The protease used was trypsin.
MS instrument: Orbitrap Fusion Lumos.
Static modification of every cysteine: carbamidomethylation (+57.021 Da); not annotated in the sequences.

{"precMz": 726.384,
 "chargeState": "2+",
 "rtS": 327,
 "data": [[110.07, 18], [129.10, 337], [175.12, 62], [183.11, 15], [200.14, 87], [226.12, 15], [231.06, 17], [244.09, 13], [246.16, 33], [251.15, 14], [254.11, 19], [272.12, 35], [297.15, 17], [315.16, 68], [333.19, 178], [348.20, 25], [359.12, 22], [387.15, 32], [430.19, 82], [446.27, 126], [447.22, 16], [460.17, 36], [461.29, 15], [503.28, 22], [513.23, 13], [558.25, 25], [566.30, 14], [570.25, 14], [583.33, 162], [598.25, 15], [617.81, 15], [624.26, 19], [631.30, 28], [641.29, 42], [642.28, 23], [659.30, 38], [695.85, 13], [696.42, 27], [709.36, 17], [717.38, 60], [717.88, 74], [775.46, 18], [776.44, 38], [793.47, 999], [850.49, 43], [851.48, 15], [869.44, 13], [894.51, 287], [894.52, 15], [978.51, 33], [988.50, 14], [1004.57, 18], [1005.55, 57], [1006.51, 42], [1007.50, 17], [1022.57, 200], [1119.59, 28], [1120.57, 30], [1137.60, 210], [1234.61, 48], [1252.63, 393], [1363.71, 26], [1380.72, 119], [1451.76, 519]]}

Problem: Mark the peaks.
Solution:
y7 793.47
precursor 1451.76
y11 1252.63
y8 894.51
y10 1137.60
y9 1022.57
y3 333.19
y5 583.33
y4 446.27
y12 1380.72
b2 200.14
b4 430.19
precursor-NH3^2 717.88
b3 315.16
y1 175.12
precursor-H2O^2 717.38
y9-NH3 1005.55
y11-H2O 1234.61
b6-H2O 641.29
y7-NH3 776.44
b6 659.30
DDQT internal 460.17
y2 246.16
y10-NH3 1120.57
b10 1119.59
a6 631.30
PLH internal 348.20
b5 558.25
y9-NH3^2 503.28
DDQ internal 359.12
y7-H2O 775.46
imm. H 110.07
y9-H2O 1004.57
DD internal 231.06
b3-H2O 297.15
b2-NH3 183.11
y11-H2O^2 617.81
PLHI internal 461.29
y5-NH3 566.30
LH internal 251.15
b8 869.44
DQ internal 244.09

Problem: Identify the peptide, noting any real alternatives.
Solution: AKDDQTPLHISAR - 99%